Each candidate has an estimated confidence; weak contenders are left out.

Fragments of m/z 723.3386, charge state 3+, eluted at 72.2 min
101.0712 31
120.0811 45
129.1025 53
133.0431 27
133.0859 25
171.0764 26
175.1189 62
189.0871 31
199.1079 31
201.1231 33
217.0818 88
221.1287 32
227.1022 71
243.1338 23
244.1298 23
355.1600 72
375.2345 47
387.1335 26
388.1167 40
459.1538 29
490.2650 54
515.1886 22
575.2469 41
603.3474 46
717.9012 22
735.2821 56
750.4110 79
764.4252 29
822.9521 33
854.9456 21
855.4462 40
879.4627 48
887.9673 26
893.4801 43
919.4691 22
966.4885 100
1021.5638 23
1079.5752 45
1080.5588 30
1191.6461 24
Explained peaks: y1 +R (175.1189), y3 +SL (375.2345), y4 +D (490.2650), y5 +L (603.3474), y6 +F (750.4110), y7 +E (879.4627), y8 +S (966.4885), y9 +L (1079.5752), b5 (575.2469), b6 +C[Carbamidomethyl] (735.2821), b3-H2O (387.1335), b3-NH3 (388.1167), b4-NH3 (459.1538), a1 (101.0712), internal-SE-CO (189.0871), internal-PE-CO (199.1079), internal-LS (201.1231), internal-SE (217.0818), internal-PE (227.1022), internal-PEQ (355.1600), internal-C[Carbamidomethyl]PEQ (515.1886), immonium F (120.0811), immonium C(cam) (133.0431)
Best candidate: QEM[Oxidation]AVC[Carbamidomethyl]PEQLSEFLDSLR
Confidence: firm, 99%
Other contenders: none
Modifications: oxidation on M3 and carbamidomethylation on C6
Chemical formula: C91H146N24O33S2
Calculated mass: 2166.9926 Da
Explained intensity: 70%
Protein match: N-terminal EF-hand calcium-binding protein 2 (Necab2, Q91ZP9)
Organism: Mus musculus
Order not fixed by the main ion series: Q1-V5, P7-Q9, S16-L17

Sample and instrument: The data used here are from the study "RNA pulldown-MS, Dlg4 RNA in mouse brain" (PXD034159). Origin (species): Mus musculus. Digestion protease: trypsin. Mass spectrometer used: Q Exactive HF.